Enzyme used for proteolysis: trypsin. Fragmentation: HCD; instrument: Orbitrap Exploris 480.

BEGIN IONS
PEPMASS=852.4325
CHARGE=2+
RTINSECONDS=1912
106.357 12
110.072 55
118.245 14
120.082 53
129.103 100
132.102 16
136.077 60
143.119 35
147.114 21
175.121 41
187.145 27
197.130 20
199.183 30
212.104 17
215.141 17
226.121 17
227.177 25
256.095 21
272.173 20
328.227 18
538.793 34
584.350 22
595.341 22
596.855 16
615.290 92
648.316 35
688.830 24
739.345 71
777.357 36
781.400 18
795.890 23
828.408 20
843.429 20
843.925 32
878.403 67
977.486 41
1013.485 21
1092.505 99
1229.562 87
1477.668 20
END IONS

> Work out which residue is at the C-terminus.
Arginine, symbol R.

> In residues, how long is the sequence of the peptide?
15 amino acid residues.

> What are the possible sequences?
ILTFHDVTEAAAMER
Estimated probability: 0.99

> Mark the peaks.
ion	m/z
y1+	175.121
y6+	648.316
y7+	777.357
y8+	878.403
y9+	977.486
y10+	1092.505
y11+	1229.562
y11++	615.290
y12++	688.830
y13+	1477.668
y13++	739.345
y14++	795.890
b2+	227.177
b3+	328.227
a2+	199.183
p-H2O++	843.429
p-NH3++	843.925
LT-CO internal	187.145
LT-H2O internal	197.130
LT internal	215.141
imm(H)	110.072
imm(F)	120.082

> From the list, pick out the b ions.
b2 and b3.

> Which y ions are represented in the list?
y1, y6, y7, y8, y9, y10, y11, y12, y13 and y14.

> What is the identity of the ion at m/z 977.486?
The identity of the m/z 977.486 peak is y9+: the last 9 residues (VTEAAAMER), charge 1+.

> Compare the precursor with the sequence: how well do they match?
The calculated m/z comes out at 852.4247, for an error of +9.1 ppm.